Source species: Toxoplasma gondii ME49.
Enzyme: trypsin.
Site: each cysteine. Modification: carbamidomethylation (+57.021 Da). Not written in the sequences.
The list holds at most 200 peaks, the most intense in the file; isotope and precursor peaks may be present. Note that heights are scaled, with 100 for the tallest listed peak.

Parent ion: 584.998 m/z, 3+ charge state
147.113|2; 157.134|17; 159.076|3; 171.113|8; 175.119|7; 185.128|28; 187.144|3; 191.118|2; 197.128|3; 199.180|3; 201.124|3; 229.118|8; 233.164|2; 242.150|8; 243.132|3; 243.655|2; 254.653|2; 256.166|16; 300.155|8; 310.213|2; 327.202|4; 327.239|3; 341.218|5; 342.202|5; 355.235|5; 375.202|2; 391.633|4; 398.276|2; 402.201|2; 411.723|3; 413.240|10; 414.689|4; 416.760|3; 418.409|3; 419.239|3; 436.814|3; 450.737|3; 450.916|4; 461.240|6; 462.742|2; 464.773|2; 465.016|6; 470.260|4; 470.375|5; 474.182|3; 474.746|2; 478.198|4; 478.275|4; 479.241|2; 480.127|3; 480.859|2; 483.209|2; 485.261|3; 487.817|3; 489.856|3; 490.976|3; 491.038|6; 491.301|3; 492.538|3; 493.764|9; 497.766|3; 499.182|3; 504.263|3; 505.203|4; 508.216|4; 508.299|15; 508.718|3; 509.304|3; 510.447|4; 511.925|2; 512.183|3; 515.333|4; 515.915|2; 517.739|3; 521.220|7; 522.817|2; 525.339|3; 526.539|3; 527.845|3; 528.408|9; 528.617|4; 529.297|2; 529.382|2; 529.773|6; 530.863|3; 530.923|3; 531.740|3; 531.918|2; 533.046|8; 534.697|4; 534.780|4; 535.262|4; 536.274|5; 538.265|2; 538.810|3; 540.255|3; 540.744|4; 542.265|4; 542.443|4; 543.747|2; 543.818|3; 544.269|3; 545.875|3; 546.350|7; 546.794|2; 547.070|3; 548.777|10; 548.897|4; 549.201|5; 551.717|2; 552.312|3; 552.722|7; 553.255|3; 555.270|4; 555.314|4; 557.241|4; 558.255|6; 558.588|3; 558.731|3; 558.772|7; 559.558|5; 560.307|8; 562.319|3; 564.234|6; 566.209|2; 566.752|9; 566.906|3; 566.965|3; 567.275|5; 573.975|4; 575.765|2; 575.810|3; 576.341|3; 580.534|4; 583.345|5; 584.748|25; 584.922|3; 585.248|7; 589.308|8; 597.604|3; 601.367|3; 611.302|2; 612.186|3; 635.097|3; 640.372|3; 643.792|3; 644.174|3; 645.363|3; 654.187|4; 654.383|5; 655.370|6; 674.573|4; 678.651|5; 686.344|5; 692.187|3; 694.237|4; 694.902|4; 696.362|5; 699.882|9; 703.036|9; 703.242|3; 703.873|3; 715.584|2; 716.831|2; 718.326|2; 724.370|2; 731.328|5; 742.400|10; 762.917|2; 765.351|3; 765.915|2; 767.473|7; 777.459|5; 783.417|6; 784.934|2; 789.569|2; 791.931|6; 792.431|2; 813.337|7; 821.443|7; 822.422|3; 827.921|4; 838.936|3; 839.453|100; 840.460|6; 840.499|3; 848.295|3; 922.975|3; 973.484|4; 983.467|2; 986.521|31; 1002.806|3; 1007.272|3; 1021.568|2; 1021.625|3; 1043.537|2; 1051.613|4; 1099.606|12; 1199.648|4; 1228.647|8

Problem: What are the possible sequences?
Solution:
1. LAAVAVELFPSFPVHR | almost certain

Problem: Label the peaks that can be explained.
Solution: 157.134 = a2; 171.113 = internal AV; 175.119 = y1; 185.128 = b2; 197.128 = internal PV; 201.124 = internal VE-CO; 229.118 = internal VE; 242.150 = internal AAV; 243.132 = internal EL; 254.653 = y4++; 256.166 = b3; 300.155 = internal AVE; 327.239 = a4; 341.218 = internal AVAV; 342.202 = internal VEL; 355.235 = b4; 413.240 = internal AVEL; 493.764 = y8++; 508.299 = y4; 509.304 = y4 isotope; 525.339 = b6; 654.383 = b7; 655.370 = y5; 699.882 = y12++; 742.400 = y6; 767.473 = b8; 784.934 = y14++; 821.443 = y7-H2O; 822.422 = y7-NH3; 839.453 = y7; 840.460 = y7 isotope; 986.521 = y8; 1099.606 = y9; 1228.647 = y10